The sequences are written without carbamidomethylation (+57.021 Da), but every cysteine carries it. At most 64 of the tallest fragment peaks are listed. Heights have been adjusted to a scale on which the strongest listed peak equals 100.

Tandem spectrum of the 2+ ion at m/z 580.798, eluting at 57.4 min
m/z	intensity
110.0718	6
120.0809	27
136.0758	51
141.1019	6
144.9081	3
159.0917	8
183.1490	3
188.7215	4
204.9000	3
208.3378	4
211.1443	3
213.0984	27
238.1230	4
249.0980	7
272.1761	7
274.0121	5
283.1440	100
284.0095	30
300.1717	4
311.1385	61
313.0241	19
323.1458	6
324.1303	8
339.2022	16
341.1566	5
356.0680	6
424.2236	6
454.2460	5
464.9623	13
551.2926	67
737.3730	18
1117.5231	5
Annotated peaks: [(213.10, "y2 +HG"), (341.16, "y3 +Q"), (454.25, "y4 +L"), (551.29, "y5 +P"), (737.37, "y6 +W"), (311.14, "b2 +YF"), (424.22, "b3 +L"), (323.15, "y3-H2O"), (324.13, "y3-NH3"), (283.14, "a2"), (183.15, "PL-CO internal"), (211.14, "PL internal"), (272.18, "LW-CO internal"), (300.17, "LW internal"), (339.20, "PLQ internal"), (110.07, "H immonium"), (120.08, "F immonium"), (136.08, "Y immonium"), (159.09, "W immonium")]
Peptide matches:
1. YFLWPLQHG, very high, 99%
Mods: none
Chemical formula: C59H77N13O12
Calculated mass: 1159.5815 Da
Share of listed intensity explained: 80%
Backbone bonds with an ion: 6 of 8
Protein's organism: Homo sapiens
Neutral mass: 1159.581 Da
Order not fixed by the main ion series: Y1-F2, H8-G9

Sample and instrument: The specimen is from Homo sapiens. Fragmentation | HCD.